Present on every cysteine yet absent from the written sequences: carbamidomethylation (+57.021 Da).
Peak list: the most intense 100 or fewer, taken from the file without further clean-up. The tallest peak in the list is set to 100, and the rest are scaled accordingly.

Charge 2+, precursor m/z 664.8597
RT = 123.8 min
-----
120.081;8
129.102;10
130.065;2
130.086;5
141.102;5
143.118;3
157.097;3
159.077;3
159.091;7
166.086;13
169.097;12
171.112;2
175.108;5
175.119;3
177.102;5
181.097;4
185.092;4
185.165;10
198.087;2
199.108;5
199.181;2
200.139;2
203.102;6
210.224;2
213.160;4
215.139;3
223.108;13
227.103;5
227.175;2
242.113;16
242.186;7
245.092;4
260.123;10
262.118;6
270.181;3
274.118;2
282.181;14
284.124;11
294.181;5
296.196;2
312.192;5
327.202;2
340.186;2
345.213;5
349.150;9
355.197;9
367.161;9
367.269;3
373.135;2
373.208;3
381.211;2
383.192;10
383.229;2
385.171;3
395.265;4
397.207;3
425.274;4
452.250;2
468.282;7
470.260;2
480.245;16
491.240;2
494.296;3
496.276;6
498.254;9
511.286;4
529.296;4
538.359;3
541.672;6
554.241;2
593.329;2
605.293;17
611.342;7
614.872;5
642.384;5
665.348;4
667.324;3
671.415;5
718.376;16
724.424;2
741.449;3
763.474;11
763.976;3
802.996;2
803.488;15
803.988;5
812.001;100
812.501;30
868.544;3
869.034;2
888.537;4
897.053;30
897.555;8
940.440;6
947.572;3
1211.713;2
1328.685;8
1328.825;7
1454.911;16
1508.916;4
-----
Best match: DAPTLILPEGVGF
Probability correct: 0.99
Chemical formula: C62H97N13O19; Theoretical neutral mass: 1327.7024 Da; Intensity explained: 19%; Bond coverage: 7 of 12; From protein: peptidylglycine monooxygenase (LOC412898, A0A7M7R8U4); Location: 126-138; Species: Apis mellifera; Measured neutral mass: 1327.705 Da; Peptide ends: one end was not made by the enzyme; Stretches of unproven order: D1-P3, P8-V11
Peak assignments:
- y1, 166.086
- y2, 223.108
- y6, 605.293
- y7, 718.376
- b3, 284.124
- b4, 385.171
- b5, 498.254
- b6, 611.342
- b7, 724.424
- b4-18, 367.161
- b5-18, 480.245
- b6-18, 593.329
- a2, 159.077
- a5, 470.260
- Imm-F, 120.081

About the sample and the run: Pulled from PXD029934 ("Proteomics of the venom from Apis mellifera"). The specimen is from Apis mellifera. Crude venom squeezed from glands and reservoirs into water; reduced, alkylated, trypsin-digested, desalted on C18; nano-LC on Acclaim PepMap C18 (123 min gradient) with Q Exactive HF-X, label-free data-dependent acquisition. Sample conditions: material: crude venom. The proteins had been digested by trypsin. The instrument in this experiment was Q Exactive HF-X.